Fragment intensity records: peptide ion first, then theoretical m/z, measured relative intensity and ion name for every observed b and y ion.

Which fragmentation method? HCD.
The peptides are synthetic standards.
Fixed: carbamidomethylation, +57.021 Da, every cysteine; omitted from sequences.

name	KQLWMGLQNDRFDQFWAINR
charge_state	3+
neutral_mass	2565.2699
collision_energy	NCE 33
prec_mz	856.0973
#m/z,height,Ion
175.119,48,y1
257.161,18,b2
289.162,10,y2
370.245,17,b3
402.246,8,y3
473.283,9,y4
659.362,6,y5
676.847,18,y10++
687.365,5,b5
734.360,5,y11++
791.381,7,y12++
806.431,7,y6
855.411,7,y13++
857.470,100,b7
911.953,7,y14++
934.489,31,y7
940.464,41,y15++
1005.984,30,y16++
1099.023,26,y17++
1219.595,7,y19++
END

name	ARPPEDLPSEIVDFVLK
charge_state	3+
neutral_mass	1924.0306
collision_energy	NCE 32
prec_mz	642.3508
#m/z,height,Ion
147.113,6,y1
228.146,9,b2
260.197,10,y2
276.150,1,b5++
325.198,1,b3
333.664,4,b6++
359.265,4,y3
360.718,1,y6++
390.206,9,b7++
417.260,1,y7++
438.732,9,b8++
482.248,2,b9++
506.334,10,y4
546.770,5,b10++
551.294,4,b5
573.824,26,y10++
603.312,2,b11++
621.361,15,y5
630.366,2,y11++
652.846,1,b12++
666.321,100,b6
710.359,1,b13++
720.429,29,y6
752.401,1,y13++
779.405,63,b7
783.894,1,b14++
833.513,16,y7
849.453,1,y15++
876.457,1,b8
962.556,10,y8
1049.588,18,y9
1092.532,11,b10
1146.641,12,y10
1205.616,1,b11
END

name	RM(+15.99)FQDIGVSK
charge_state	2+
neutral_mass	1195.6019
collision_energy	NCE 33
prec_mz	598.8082
#m/z,height,Ion
147.113,31,y1
234.145,100,y2
304.144,2,b2
333.213,15,y3
347.652,6,b5++
390.235,18,y4
404.195,1,b6++
432.705,5,b7++
451.212,2,b3
503.319,33,y5
525.755,1,b9++
579.271,4,b4
618.346,2,y6
694.298,51,b5
746.404,1,y7
807.382,8,b6
864.403,49,b7
893.473,2,y8
963.472,21,b8
1050.504,7,b9
END

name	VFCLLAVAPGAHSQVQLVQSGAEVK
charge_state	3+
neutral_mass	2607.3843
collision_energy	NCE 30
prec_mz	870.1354
#m/z,height,Ion
147.113,4,y1
246.181,9,y2
247.144,12,b2
375.224,4,y3
407.175,36,b3
503.282,4,y5
520.259,11,b4
590.314,15,y6
633.343,9,b5
704.380,13,b6
718.373,13,y7
755.405,13,y14++
817.441,10,y8
867.960,100,y17++
903.479,55,y18++
930.525,7,y9
953.013,27,y19++
988.532,48,y20++
1045.074,19,y21++
1058.584,13,y10
1101.616,3,y22++
1157.652,9,y11
1182.112,4,b23++
1285.711,6,y12
1372.743,12,y13
1509.802,3,y14
1734.913,4,y17
END

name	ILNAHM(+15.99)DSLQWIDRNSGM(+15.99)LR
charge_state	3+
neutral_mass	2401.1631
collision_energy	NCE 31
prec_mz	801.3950
#m/z,height,Ion
175.119,45,y1
227.175,61,b2
288.203,11,y2
341.218,58,b3
412.255,23,b4
425.222,31,y7++
549.314,25,b5
693.335,15,y6
696.346,17,y11++
696.350,17,b6
796.404,79,y13++
853.918,61,y14++
927.435,59,y15++
964.463,100,y8
995.965,45,y16++
1031.483,17,y17++
1088.505,35,y18++
1139.551,15,b10
END

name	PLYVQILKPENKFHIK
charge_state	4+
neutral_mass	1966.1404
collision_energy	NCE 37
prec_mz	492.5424
#m/z,height,Ion
147.113,52,y1
211.144,100,b2
260.197,27,y2
374.207,79,b3
397.256,31,y3
473.276,33,b4
475.282,4,b12+++
506.782,41,y8++
544.324,30,y4
570.830,18,y9++
601.334,34,b5
627.372,5,y10++
683.914,10,y11++
714.419,5,b6
747.943,10,y12++
786.462,14,y6
797.477,7,y13++
915.505,8,y7
1012.557,78,y8
1140.652,10,y9
END

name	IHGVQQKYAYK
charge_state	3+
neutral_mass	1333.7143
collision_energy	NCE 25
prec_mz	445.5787
#m/z,height,Ion
147.113,11,y1
251.150,35,b2
268.153,2,b5++
272.642,2,y4++
308.172,3,b3
310.176,6,y2
332.182,1,b6++
336.689,1,y5++
381.213,5,y3
396.230,1,b7++
400.719,1,y6++
407.240,4,b4
464.748,5,y7++
477.761,3,b8++
513.280,6,b9++
514.282,4,y8++
535.299,5,b5
542.793,100,y9++
544.277,18,y4
594.812,4,b10++
611.322,41,y10++
663.357,5,b6
672.372,6,y5
791.452,1,b7
800.430,3,y6
928.489,2,y7
954.516,1,b8
1025.553,1,b9
1027.557,1,y8
1084.579,1,y9
END

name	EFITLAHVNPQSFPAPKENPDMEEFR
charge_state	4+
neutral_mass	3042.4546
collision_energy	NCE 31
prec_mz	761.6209
#m/z,height,Ion
175.119,29,y1
226.119,42,y3++
277.118,63,b2
322.187,60,y2
390.202,5,b3
451.230,18,y3
462.200,10,y7++
491.250,6,b4
520.577,3,y13+++
580.273,14,y4
604.334,3,b5
647.790,11,y10++
696.317,100,y11++
711.313,40,y5
731.835,16,y12++
780.362,42,y13++
812.430,6,b7
826.340,9,y6
853.896,7,y14++
897.412,10,y15++
911.499,6,b8
923.393,56,y7
1009.967,8,y17++
1025.542,14,b9
1037.436,28,y8
1066.989,5,y18++
1166.478,31,y9
1294.573,10,y10
1391.626,27,y11
1462.663,4,y12
END

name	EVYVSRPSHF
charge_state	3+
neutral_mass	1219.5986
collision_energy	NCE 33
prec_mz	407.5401
#m/z,height,Ion
166.086,100,y1
229.118,4,b2
303.145,21,y2
365.685,73,y6++
390.177,6,y3
415.219,85,y7++
416.222,3,b7++
487.230,21,y4
496.751,44,y8++
643.331,7,y5
730.363,86,y6
829.432,32,y7
831.436,2,b7
992.495,3,y8
END

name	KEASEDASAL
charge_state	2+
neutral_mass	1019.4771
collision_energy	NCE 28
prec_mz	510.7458
#m/z,height,Ion
132.102,76,y1
203.139,47,y2
258.145,2,b2
290.171,4,y3
329.182,4,b3
330.645,4,b6++
366.164,3,b7++
409.680,8,b8++
416.214,4,b4
445.199,2,b9++
545.257,8,b5
660.284,21,b6
731.321,34,b7
818.353,81,b8
889.390,100,b9
END

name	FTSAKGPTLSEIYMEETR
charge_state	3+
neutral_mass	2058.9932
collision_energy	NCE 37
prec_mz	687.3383
#m/z,height,Ion
175.119,23,y1
249.123,15,b2
276.167,40,y2
405.209,18,y3
407.193,2,b4
414.681,2,y6++
452.250,2,b9++
495.766,2,b10++
534.252,39,y4
592.309,5,b6
665.292,59,y5
689.362,2,b7
790.409,9,b8
827.411,3,y14++
828.356,100,y6
903.493,10,b9
941.440,27,y7
943.448,6,b17++
990.525,4,b10
1070.482,12,y8
1119.568,15,b11
1157.514,15,y9
1232.652,2,b12
1270.598,3,y10
1468.699,2,y12
1525.720,7,y13
END

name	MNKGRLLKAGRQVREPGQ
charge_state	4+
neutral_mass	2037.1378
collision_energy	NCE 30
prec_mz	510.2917
#m/z,height,Ion
147.076,12,y1
246.091,6,b2
294.158,2,b5++
301.151,2,y3
350.700,1,b6++
513.776,2,y9++
536.653,1,y14+++
549.294,7,y10++
555.660,28,y15+++
580.005,3,b15+++
598.359,58,y16+++
613.342,12,y11++
631.363,11,b17+++
636.373,100,y17+++
669.884,2,y12++
726.426,2,y13++
END

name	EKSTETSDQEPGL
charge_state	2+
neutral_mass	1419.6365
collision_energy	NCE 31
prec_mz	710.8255
#m/z,height,Ion
132.102,1,y1
189.123,5,y2
258.145,1,b2
286.176,100,y3
345.177,2,b3
415.219,2,y4
446.225,1,b4
568.241,1,b10++
575.267,3,b5
645.278,1,b12++
658.304,3,y6
676.315,2,b6
745.336,1,y7
763.347,1,b7
846.384,1,y8
878.374,6,b8
1006.432,4,b9
1135.475,23,b10
1289.549,1,b12
END